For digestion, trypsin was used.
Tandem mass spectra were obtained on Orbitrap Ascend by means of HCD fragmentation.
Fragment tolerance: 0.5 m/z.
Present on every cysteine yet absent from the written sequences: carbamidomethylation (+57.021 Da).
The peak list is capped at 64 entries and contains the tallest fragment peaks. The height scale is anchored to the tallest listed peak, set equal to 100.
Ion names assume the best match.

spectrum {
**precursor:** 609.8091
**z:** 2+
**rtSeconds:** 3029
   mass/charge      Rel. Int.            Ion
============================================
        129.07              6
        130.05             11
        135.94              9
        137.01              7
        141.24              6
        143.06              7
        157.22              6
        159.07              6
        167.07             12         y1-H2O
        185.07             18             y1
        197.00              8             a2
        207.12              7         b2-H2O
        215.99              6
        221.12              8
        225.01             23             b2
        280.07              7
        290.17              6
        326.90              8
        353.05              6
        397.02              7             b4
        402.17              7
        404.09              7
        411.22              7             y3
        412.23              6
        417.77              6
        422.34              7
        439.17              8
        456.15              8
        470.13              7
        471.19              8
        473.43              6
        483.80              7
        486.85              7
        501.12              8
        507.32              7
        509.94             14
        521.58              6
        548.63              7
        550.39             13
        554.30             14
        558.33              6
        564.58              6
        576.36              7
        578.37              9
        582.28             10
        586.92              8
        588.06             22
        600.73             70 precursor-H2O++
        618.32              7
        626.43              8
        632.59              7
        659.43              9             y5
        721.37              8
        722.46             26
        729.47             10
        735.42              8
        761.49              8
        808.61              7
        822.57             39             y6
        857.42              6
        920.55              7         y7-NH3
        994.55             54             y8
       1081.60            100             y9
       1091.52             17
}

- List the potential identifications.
  HSGDYFTLLR[Label:13C(6)15N(4)] [firm]